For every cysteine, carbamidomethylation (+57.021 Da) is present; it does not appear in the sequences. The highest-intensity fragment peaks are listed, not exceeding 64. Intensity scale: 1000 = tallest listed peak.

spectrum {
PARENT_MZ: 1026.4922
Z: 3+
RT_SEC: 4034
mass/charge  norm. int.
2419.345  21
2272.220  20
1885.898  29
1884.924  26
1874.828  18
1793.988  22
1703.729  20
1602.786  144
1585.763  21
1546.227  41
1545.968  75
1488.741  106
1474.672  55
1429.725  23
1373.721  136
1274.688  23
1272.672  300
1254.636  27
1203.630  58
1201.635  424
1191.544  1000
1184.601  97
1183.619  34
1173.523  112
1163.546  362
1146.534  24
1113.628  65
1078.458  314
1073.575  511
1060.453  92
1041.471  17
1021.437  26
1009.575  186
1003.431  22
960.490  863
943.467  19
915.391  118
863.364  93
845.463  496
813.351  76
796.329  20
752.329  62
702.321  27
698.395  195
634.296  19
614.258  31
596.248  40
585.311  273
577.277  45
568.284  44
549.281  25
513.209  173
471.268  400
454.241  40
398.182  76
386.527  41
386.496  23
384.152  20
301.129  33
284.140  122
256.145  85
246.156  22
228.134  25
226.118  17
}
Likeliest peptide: YIYHGNDGTGLPWNDTAQIDFLNPQAR selected as M+1
Confidence in the match: 90%
PTMs: none
Formula: C138H198N38O43
Theoretical neutral mass: 3075.4475 Da
Matched intensity: 86%
Bond coverage: 18 of 26
Measured neutral mass: 3076.455 Da (M+1 peak)
Fragment assignments:
* 246.156 = y2
* 471.268 = y4
* 585.311 = y5
* 698.395 = y6
* 845.463 = y7
* 960.490 = y8
* 1073.575 = y9
* 1201.635 = y10
* 1272.672 = y11
* 1373.721 = y12
* 1488.741 = y13
* 1602.786 = y14
* 943.467 = y16^2+
* 577.277 = b4
* 634.296 = b5
* 863.364 = b7
* 1021.437 = b9
* 1078.458 = b10
* 1191.544 = b11
* 1474.672 = b13
* 454.241 = y4-17
* 568.284 = y5-17
* 1183.619 = y10-18
* 1184.601 = y10-17
* 1585.763 = y14-17
* 1003.431 = b9-18
* 1060.453 = b10-18
* 1173.523 = b11-18
* 549.281 = a4
* 1163.546 = a11
* 226.118 = internal PQ
* 228.134 = internal LN
* 256.145 = internal PW-28
* 284.140 = internal PW
* 301.129 = internal YH
* 398.182 = internal PWN
* 513.209 = internal PWND
* 614.258 = internal PWNDT

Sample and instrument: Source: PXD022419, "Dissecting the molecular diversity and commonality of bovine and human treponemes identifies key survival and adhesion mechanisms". Recorded for this sample: organism: Treponema phagedenis; material: cell pellet. Peptides were produced with trypsin as the protease. Data were collected on Q Exactive.